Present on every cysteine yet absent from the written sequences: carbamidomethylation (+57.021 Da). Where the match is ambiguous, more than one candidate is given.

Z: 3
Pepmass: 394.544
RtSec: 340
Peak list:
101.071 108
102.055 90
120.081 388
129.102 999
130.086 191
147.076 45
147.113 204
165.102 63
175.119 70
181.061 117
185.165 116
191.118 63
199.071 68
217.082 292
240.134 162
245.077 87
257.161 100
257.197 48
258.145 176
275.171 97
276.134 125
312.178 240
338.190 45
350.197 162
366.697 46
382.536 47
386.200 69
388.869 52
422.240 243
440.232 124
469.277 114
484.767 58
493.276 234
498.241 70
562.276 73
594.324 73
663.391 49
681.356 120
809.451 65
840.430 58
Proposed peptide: DEKKSTAFQK
Probability correct: 99%
Mods: none | Calculated monoisotopic mass: 1180.6088 Da | Intensity explained: 69% | Source protein: Myosin-binding protein C, cardiac-type (MYBPC3, Q14896) | Protein positions: 358-367 | Organism: Homo sapiens | Observed mass: 1180.610 Da | Residues whose order the peaks leave open: D1-E2
Fragment matches: {"immonium Q": 101.071, "immonium E": 102.055, "immonium F": 120.081, "y1-H2O": 129.102, "y1-NH3": 130.086, "y1": 147.113, "a2": 217.082, "b2": 245.077, "y2-H2O": 257.161, "int KK": 257.197, "y2-NH3": 258.145, "y2": 275.171, "int FQ": 276.134, "parent-NH3^3": 388.869, "y3": 422.240, "y8^2": 469.277, "y4": 493.276, "y5": 594.324, "y6": 681.356, "y7": 809.451}

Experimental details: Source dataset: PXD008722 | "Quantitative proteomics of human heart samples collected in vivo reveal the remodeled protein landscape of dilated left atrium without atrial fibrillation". organism=Homo sapiens. Proteins were subjected to digestion with trypsin. Instrument: Q Exactive, HCD.